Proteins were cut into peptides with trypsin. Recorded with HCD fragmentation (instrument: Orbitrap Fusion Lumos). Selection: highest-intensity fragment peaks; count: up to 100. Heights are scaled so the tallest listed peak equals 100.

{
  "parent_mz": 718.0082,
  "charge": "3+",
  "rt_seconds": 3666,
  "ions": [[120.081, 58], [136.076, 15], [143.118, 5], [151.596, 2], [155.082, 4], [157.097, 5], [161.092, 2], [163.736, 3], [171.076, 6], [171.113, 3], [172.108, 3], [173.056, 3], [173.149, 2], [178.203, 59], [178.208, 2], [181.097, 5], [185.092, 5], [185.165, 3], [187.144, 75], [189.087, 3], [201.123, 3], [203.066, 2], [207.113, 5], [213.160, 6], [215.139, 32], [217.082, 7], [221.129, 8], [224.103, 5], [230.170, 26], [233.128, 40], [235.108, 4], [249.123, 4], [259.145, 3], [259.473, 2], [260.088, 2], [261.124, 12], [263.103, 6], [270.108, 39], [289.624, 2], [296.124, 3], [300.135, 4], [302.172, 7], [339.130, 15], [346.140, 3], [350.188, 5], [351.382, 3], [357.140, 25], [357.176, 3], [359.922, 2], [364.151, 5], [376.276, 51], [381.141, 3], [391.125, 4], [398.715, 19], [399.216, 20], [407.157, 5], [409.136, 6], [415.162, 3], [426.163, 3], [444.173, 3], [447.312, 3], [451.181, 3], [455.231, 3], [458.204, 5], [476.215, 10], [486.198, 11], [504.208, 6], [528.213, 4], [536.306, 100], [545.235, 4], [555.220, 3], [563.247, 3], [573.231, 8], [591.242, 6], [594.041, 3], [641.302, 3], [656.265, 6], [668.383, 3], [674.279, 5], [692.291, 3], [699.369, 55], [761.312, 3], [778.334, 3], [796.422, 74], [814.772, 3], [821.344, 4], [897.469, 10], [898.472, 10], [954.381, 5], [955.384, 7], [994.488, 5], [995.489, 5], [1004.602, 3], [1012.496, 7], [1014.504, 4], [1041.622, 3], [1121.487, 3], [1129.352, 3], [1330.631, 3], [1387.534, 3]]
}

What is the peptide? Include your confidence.
TLSPGDSFSTFDTPYC(cam)K(tmt)
Posterior probability: 0.99

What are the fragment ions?
  120.081 F immonium
  136.076 Y immonium
  155.082 internal PG
  157.097 internal SP-CO
  161.092 internal ST-CO
  171.076 internal ST-H2O
  173.056 internal GD
  185.092 internal SP
  187.144 a2
  189.087 internal ST
  201.123 internal LS
  203.066 internal DS
  207.113 internal SF-CO
  215.139 b2
  217.082 internal DT
  221.129 internal TF-CO
  230.170 intact tag
  233.128 internal PY-CO
  235.108 internal SF
  249.123 internal TF
  260.088 internal GDS
  261.124 internal PY
  263.103 internal FD
  270.108 internal PGD
  302.172 b3
  346.140 internal TFD-H2O
  350.188 y3^2
  357.140 internal SPGD
  364.151 internal TFD
  376.276 y1
  398.715 y4^2
  399.216 y4^2 M+1
  407.157 internal GDSF
  451.181 internal STFD
  504.208 internal PGDSF
  536.306 y2
  591.242 internal PGDSFS
  699.369 y3
  796.422 y4
  897.469 y5
  898.472 y5 M+1
  994.488 y6-H2O
  995.489 y6-H2O M+1
  1012.496 y6

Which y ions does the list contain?
y1, y2, y3, y4, y5 and y6.

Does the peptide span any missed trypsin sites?
Missed cleavages: none.